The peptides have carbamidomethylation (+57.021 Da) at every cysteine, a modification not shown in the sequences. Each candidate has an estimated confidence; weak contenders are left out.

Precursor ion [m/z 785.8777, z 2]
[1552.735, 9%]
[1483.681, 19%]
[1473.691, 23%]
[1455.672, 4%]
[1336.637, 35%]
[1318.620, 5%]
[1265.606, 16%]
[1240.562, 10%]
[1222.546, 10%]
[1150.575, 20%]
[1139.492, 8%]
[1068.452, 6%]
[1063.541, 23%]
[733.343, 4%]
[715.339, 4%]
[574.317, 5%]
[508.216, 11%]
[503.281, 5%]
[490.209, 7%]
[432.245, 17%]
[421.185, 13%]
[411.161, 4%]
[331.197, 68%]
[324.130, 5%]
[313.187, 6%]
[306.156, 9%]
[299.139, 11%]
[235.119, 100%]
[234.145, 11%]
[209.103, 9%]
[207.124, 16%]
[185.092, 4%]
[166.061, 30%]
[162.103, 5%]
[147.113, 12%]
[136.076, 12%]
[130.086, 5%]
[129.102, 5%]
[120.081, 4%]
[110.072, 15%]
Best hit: PHADSPSGTFAATPSK
Estimated probability: 0.99
Elemental formula: C68H103N19O24 | Precursor error: -0.9 ppm | Explained intensity: 82% | Protein match: Ornithine aminotransferase (BJF96_g1823, A0A2J8F4Y4) | Residues: 3-18 | Neutral mass: 1569.741 Da | Stretches of unproven order: P6-F10
Fragment ions:
[1552.735, 9%] <?>
[1483.681, 19%] <?>
[1473.691, 23%] <y15>
[1455.672, 4%] <y15-H2O>
[1336.637, 35%] <y14>
[1318.620, 5%] <y14-H2O>
[1265.606, 16%] <y13>
[1240.562, 10%] <b13>
[1222.546, 10%] <b13-H2O>
[1150.575, 20%] <y12>
[1139.492, 8%] <?>
[1068.452, 6%] <?>
[1063.541, 23%] <y11>
[733.343, 4%] <?>
[715.339, 4%] <?>
[574.317, 5%] <y6>
[508.216, 11%] <b5>
[503.281, 5%] <y5>
[490.209, 7%] <b5-H2O>
[432.245, 17%] <y4>
[421.185, 13%] <b4>
[411.161, 4%] <int(HADS)>
[331.197, 68%] <y3>
[324.130, 5%] <int(HAD)>
[313.187, 6%] <y3-H2O>
[306.156, 9%] <b3>
[299.139, 11%] <?>
[235.119, 100%] <b2>
[234.145, 11%] <y2>
[209.103, 9%] <int(HA)>
[207.124, 16%] <a2>
[185.092, 4%] <int(SP)>
[166.061, 30%] <?>
[162.103, 5%] <?>
[147.113, 12%] <y1>
[136.076, 12%] <?>
[130.086, 5%] <y1-NH3>
[129.102, 5%] <y1-H2O>
[120.081, 4%] <imm F>
[110.072, 15%] <imm H>

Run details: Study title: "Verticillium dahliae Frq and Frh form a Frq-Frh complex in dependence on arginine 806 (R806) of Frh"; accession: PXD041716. The analysed material came from Verticillium dahliae JR2. The sample: strain: JR2; material: mycelium; medium: simulated xylem medium; time: 2 days; extract: GFP pull-down eluate. For digestion, trypsin was used. Spectra from Q Exactive HF. The software merged each recognised isotope cluster into one peak at charge 1.